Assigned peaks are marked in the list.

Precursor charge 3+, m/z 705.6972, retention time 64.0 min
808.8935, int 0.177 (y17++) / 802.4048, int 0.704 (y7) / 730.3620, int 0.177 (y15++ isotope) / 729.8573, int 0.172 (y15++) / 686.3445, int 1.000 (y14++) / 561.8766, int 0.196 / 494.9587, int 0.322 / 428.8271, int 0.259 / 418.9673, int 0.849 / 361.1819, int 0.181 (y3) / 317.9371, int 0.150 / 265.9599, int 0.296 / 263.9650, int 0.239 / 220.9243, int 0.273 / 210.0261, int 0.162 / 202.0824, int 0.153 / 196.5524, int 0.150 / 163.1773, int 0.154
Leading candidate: LANSLASSPSGTAGVPKTDGER, 0.60

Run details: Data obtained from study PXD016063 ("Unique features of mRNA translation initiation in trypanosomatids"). Species in the dataset: Leishmania tarentolae and Trypanosoma cruzi strain CL Brener. The study determines the cryo-EM structure of the 43S pre-initiation complex from Trypanosoma cruzi and compares features with mammals. Mass spectrometry identified the protein composition of purified initiation complexes, including a kinetoplastid-specific DDX60-like helicase. Protein cleavage by trypsin. Instrument = Q Exactive.